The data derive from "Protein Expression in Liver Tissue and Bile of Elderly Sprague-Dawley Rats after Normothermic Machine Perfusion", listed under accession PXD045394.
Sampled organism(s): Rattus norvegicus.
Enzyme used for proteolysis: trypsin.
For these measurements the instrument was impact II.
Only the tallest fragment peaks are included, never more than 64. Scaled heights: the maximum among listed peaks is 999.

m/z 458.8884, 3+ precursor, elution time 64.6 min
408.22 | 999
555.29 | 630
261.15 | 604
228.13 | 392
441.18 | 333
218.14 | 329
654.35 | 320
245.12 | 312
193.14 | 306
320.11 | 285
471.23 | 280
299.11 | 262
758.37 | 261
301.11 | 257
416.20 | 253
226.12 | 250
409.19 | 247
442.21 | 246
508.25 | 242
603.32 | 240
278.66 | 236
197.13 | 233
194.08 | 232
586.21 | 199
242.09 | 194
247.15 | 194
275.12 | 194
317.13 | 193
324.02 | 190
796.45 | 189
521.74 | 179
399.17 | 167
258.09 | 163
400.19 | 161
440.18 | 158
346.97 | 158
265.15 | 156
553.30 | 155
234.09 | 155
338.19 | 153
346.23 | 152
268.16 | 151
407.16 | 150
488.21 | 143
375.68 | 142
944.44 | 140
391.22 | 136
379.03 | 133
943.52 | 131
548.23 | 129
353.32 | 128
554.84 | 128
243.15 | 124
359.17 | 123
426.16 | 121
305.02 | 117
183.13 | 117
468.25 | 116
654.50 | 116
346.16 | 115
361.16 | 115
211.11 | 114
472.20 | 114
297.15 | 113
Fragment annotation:
261.15	y2
408.22	y3
555.29	y4
654.35	y5
228.13	b2
359.17	b3
243.15	y2-H2O
471.23	y8-H2O++
211.11	b2-NH3
399.17	b4-NH3
320.11	int MGM
Assignment: VQMGMSSVFFNK
P(correct): 0.99
PTMs: none; Elemental formula: C61H95N15O17S2; Theoretical neutral mass: 1373.6472 Da; Error: -2.8 ppm; Observed mass: 1373.643 Da; Order taken from the database: V1-Q2, G4-S7, N11-K12